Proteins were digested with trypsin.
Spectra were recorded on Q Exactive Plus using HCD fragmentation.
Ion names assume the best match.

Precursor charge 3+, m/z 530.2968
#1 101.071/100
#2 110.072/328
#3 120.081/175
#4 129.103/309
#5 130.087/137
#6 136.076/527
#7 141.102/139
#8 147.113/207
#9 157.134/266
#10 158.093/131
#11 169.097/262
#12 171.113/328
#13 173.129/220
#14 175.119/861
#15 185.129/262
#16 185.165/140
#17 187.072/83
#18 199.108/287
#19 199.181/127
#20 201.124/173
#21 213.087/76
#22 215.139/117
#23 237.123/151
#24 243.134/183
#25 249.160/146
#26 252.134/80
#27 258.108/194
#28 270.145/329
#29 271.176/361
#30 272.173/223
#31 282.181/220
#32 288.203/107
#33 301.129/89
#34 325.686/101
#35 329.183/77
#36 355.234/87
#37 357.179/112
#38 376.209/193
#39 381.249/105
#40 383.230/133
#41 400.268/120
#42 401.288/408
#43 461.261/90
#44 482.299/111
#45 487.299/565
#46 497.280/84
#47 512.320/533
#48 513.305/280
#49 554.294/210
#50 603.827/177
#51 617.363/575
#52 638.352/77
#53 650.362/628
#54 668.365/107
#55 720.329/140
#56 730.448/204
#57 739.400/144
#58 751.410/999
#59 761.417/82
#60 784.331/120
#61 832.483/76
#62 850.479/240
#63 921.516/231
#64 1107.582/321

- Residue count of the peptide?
  It contains 15 residues.

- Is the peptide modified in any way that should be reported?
  Yes, it bears deamidation on N6.

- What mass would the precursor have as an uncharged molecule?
  1587.869 Da, where the mass equals 3 times (m/z − 1.00728).

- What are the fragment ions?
  175.119 is y1 +R | 272.173 is y2 +P | 400.268 is y3 +K | 487.299 is y4 +S | 650.362 is y5 +Y | 325.686 is y5²⁺ | 751.410 is y6 +T | 376.209 is y6²⁺ | 850.479 is y7 +V | 921.516 is y8 +A | 461.261 is y8²⁺ | 1107.582 is y10 +N(deam)A | 554.294 is y10²⁺ | 603.827 is y11²⁺ +V | 199.108 is b2 +TP | 270.145 is b3 +A | 383.230 is b4 +L | 482.299 is b5 +V | 668.365 is b7 +N(deam)A | 739.400 is b8 +A | 158.093 is y1-NH3 | 252.134 is b3-H2O | 171.113 is a2 | 355.234 is a4 | 141.102 is PA-CO internal | 157.134 is AL-CO internal | 169.097 is PA internal | 173.129 is VT-CO internal | 185.129 is AL internal | 187.072 is N(deam)A internal | 201.124 is VT internal | 258.108 is N(deam)AA internal | 282.181 is PAL internal | 357.179 is VN(deam)AA internal | 381.249 is PALV internal | 136.076 is imm. Y

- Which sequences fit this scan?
  1. TPALVN(deam)AAVTYSKPR - probable